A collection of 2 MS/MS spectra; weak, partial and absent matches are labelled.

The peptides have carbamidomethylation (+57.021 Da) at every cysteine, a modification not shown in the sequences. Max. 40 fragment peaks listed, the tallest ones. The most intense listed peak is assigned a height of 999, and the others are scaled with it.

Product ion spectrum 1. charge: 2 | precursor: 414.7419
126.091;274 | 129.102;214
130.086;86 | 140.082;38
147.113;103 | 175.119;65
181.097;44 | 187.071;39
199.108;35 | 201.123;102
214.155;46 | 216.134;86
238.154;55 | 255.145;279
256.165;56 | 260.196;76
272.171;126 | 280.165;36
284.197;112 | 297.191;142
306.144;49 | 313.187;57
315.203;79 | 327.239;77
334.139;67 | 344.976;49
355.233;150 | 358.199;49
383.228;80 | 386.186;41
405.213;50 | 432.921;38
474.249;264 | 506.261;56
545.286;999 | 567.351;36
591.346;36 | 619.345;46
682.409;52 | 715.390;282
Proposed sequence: [+42.0106]-IKAAMPR (prob. 0.80); IK[+42.0106]AAMPR (prob. 0.15)
Localization is not certain.
Source protein: Fumarate hydratase, mitochondrial (FH, P07954) | Observed mass: 827.469 Da
Peak assignments, taking the likeliest candidate:
175.119,y1
272.171,y2
474.249,y4
545.286,y5
284.197,b2
355.233,b3
255.145,y2-17
386.186,y3-17
327.239,a3

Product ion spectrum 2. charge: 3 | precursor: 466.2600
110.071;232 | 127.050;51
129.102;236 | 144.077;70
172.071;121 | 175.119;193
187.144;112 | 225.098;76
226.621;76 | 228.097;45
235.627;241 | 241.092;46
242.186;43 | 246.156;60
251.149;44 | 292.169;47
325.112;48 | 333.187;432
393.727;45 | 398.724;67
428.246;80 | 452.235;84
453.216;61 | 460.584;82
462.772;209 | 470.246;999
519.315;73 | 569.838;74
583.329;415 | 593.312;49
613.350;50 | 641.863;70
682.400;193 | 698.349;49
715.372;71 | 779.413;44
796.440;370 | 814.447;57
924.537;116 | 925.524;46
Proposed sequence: PMMIKNVLHSAR (prob. 0.90)
Error: +7.3 ppm | Source protein: Fumarate hydratase, mitochondrial (FH, P07954) | Observed mass: 1395.758 Da
Peak assignments:
175.119,y1
246.156,y2
333.187,y3
470.246,y4
235.627,y4^2
583.329,y5
292.169,y5^2
682.400,y6
796.440,y7
398.724,y7^2
924.537,y8
462.772,y8^2
519.315,y9^2
452.235,y4-18
453.216,y4-17
226.621,y4-18^2
779.413,y7-17
460.584,precursor-17^3
225.098,int HS
242.186,int IK
251.149,int LH
110.071,H immonium

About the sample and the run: The origin of the sample is Homo sapiens. The digestion used trypsin. The data were collected using HCD fragmentation.